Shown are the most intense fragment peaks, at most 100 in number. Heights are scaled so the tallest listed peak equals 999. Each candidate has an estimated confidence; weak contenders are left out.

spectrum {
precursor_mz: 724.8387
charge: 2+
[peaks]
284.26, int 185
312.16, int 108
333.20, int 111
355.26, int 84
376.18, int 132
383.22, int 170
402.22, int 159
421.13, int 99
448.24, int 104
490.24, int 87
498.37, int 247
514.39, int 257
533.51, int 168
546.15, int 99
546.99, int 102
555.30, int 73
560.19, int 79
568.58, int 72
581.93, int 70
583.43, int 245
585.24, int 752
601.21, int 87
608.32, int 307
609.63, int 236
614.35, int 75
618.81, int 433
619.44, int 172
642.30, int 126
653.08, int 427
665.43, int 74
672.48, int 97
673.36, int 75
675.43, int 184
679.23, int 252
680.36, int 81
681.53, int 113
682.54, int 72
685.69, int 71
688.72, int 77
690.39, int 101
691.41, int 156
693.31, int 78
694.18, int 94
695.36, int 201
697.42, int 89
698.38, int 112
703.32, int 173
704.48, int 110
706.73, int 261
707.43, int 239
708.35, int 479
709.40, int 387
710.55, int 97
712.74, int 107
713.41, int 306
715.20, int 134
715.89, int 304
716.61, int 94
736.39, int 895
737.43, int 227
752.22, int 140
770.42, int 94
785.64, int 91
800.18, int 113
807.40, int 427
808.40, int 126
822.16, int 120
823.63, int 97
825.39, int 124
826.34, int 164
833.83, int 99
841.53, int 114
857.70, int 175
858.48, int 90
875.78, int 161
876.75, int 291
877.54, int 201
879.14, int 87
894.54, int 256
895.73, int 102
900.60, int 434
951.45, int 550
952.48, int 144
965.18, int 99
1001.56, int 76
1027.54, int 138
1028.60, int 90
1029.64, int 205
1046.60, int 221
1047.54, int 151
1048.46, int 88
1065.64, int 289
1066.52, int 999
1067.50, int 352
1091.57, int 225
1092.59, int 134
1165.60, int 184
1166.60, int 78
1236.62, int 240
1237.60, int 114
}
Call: VIAVDGSAGAC(+57.02)DSAR - firm
PTMs: carbamidomethylation on C11 | Formula: C57H97N19O23S | Monoisotopic mass: 1447.6725 Da | Matched intensity: 43% | Cleavages seen: 12 of 14 | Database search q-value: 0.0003 | Source protein: Methyltransferase domain-containing protein (CHLRE_01g051000v5, A8HNF0) | Organism: Chlamydomonas reinhardtii | Measured neutral mass: 1447.663 Da | Order taken from the database: S13-R15
Identified fragments:
m/z 284.26: b3
m/z 333.20: y3
m/z 383.22: b4
m/z 448.24: y4
m/z 498.37: b5
m/z 555.30: b6
m/z 583.43: y12 2+
m/z 608.32: y5
m/z 614.35: a7
m/z 618.81: y13 2+
m/z 675.43: y14 2+
m/z 679.23: y6
m/z 680.36: y6 iso1
m/z 713.41: b8
m/z 715.89: precursor-H2O 2+
m/z 736.39: y7
m/z 737.43: y7 iso1
m/z 770.42: b9
m/z 807.40: y8
m/z 808.40: y8 iso1
m/z 841.53: b10
m/z 894.54: y9
m/z 895.73: y9 iso1
m/z 951.45: y10
m/z 952.48: y10 iso1
m/z 1001.56: b11
m/z 1066.52: y11
m/z 1067.50: y11 iso1
m/z 1165.60: y12
m/z 1166.60: y12 iso1
m/z 1236.62: y13
m/z 1237.60: y13 iso1

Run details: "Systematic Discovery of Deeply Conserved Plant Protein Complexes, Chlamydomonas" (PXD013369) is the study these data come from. Organism(s): Chlamydomonas reinhardtii. Experimental condition: run type: fraction series; strain: UTEX 2337 (cell wall-less); material: whole cells; extract: nuclear extract (CelLytic PN kit); method: size exclusion fractionation (BioSep-SEC-s4000), Orbitrap Fusion; fraction: 34. Proteolysis: trypsin. Fragments were measured at unit resolution, so match them within 0.5 m/z.